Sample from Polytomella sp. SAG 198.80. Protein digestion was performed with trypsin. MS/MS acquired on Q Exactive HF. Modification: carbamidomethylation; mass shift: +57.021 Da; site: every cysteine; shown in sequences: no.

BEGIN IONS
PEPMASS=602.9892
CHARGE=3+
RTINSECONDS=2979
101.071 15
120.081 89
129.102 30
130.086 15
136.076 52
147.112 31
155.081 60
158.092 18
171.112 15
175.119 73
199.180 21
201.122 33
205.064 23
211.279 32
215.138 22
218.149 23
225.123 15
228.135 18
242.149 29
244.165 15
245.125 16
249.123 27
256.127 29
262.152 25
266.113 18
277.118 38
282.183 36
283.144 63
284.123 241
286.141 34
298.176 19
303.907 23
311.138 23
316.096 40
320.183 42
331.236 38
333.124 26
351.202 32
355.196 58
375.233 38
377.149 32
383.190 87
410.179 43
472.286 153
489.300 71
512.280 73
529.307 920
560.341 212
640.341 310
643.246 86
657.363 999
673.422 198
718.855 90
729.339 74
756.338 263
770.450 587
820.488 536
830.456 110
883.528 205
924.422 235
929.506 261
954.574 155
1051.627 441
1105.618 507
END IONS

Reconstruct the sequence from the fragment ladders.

Precursor: m/z 602.9892; charge: 3+; neutral mass: 1805.946 Da.

y series, C-terminal end first, starting from the mass of water plus a proton (19.018):
y1 175.119: +156.101 = R
y2 262.152: +87.033 = S
y3 375.233: +113.081 = L/I
y4 472.286: +97.053 = P
y5 529.307: +57.021 = G
y6 657.363: +128.056 = Q
y7 770.450: +113.087 = L/I
y8 883.528: +113.078 = L/I
y9 954.574: +71.046 = A
y10 1051.627: +97.053 = P
Last y ion to MH+: 755.33 = a gap of unknown composition

The b ladder begins at 1.007 (a proton) and is read from the N-terminus:
b2 311.138: +310.131 = tentatively F + Y, order unknown
b 643.246: +332.108 = a gap of unknown composition
b 756.338: +113.092 = L/I
b 924.422: +168.084 = tentatively A + P, order unknown

From these steps alone: <310.131><332.108>LPALLQGPLSR. L stands for leucine or isoleucine, which have the same mass.

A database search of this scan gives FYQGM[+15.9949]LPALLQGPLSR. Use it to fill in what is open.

310.131 = FY (calculated 310.132)
332.108 = QGM[+15.9949] (calculated 332.115)
Whole peptide: calculated 1805.950 Da, measured 1805.946.

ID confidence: 0.99
Labelled peaks:
175.12 → y1
262.15 → y2
375.23 → y3
472.29 → y4
529.31 → y5
657.36 → y6
770.45 → y7
883.53 → y8
954.57 → y9
1051.63 → y10
830.46 → y15^2+
311.14 → b2
643.25 → b5
756.34 → b6
924.42 → b8
158.09 → y1-17
245.13 → y2-17
228.14 → y4-17^2+
512.28 → y5-17
640.34 → y6-17
320.18 → y6-18^2+
283.14 → a2
155.08 → int GP
201.12 → int LS
205.06 → int GM[+15.9949]
242.15 → int LQ
282.18 → int LPA
298.18 → int PLS
333.12 → int QGM[+15.9949]
355.20 → int GPLS
101.07 → immonium Q
120.08 → immonium F
136.08 → immonium Y